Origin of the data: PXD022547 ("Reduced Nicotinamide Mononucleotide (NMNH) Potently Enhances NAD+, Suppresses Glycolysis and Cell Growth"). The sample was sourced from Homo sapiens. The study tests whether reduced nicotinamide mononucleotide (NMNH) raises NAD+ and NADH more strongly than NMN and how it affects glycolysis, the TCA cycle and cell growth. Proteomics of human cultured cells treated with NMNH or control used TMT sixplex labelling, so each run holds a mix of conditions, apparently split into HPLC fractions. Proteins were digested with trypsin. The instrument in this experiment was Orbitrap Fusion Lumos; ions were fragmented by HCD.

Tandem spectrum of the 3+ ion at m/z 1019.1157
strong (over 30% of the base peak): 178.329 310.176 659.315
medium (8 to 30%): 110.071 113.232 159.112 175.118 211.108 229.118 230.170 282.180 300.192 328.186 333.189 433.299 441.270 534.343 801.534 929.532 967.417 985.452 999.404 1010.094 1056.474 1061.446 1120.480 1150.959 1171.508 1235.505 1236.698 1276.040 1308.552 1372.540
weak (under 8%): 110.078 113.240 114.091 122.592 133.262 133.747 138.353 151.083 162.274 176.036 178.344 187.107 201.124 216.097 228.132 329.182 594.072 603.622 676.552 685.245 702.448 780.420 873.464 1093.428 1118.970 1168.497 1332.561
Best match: (+42.01)-VSVINTVDTSHEDMIHDAQM(+15.99)DYYGTR
Chance of being right: 90%
Mass error: -2.7 ppm
Backbone bonds with an ion: 12 of 25
Source protein: Protein SEC13 homolog (SEC13, P55735)
Protein positions: 2-27
Protein's organism: Homo sapiens
Neutral mass: 3054.325 Da
Order taken from the database: V1-S2, N5-V7, T9-S10, H11-I15, A18-D21, G24-T25
What each peak is:
| m/z | ion |
|---|---|
| 110.071 | H immonium |
| 114.091 | a1 |
| 175.118 | y1 |
| 201.124 | a2 |
| 211.108 | b2-H2O |
| 229.118 | b2 |
| 300.192 | a3 |
| 310.176 | b3-H2O |
| 328.186 | b3 |
| 329.182 | int. INT |
| 333.189 | y3 |
| 441.270 | b4 |
| 659.315 | y5 |
| 999.404 | y16(2+) |
| 1056.474 | y9-CH4SO |
| 1061.446 | y18-CH4SO(2+) |
| 1093.428 | y18(2+) |
| 1120.480 | y9 |
| 1150.959 | y19(2+) |
| 1235.505 | y10 |
| 1308.552 | y11-CH4SO |
| 1372.540 | y11 |